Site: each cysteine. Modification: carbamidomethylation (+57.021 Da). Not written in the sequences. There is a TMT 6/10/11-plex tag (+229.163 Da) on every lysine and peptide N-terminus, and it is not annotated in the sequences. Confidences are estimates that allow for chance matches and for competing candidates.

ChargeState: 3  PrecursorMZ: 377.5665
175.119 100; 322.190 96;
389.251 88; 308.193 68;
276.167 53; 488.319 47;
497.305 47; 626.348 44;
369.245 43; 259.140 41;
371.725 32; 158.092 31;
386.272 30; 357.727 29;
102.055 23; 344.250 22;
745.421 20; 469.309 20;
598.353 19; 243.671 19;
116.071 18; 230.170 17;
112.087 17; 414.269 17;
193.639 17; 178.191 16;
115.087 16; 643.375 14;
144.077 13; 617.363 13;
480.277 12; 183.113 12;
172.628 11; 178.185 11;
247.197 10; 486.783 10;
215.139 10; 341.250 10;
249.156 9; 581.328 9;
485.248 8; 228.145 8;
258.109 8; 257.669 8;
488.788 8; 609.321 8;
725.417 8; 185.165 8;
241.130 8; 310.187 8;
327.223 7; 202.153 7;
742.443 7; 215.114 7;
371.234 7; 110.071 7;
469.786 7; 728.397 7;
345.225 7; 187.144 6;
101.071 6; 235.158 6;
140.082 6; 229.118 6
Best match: RQEVLTR (prob. 99%)
Molecular formula: C45[13C]4H88N15[15N]O14
Theoretical neutral mass: 1129.6770 Da
Mass error: +0.6 ppm
From protein: Spectrin alpha chain, erythrocytic 1 (SPTA1, P02549)
Taxon: Homo sapiens
Stretches of unproven order: none
Fragment ions: imm Q 101.071 | imm E 102.055 | imm R-NH3 112.087 | y1-NH3 158.092 | y1 175.119 | internal-LT-CO 187.144 | b1++ 193.639 | internal-LT 215.139 | internal-EV 229.118 | tag ion 230.170 | b2-NH3++ 249.156 | b2++ 257.669 | internal-QE 258.109 | y2-NH3 259.140 | y2 276.167 | b3++ 322.190 | b4++ 371.725 | b1 386.272 | y3 389.251 | b6-H2O++ 469.786 | y4 488.319 | b2-NH3 497.305 | y5 617.363 | b3-NH3 626.348 | b3 643.375 | b4-NH3 725.417 | y6-NH3 728.397 | b4 742.443 | y6 745.421

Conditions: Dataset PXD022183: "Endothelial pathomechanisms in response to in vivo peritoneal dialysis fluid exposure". The sample was obtained from Homo sapiens. The enzyme used for digestion was trypsin. Fragmentation by HCD; spectra measured on Q Exactive.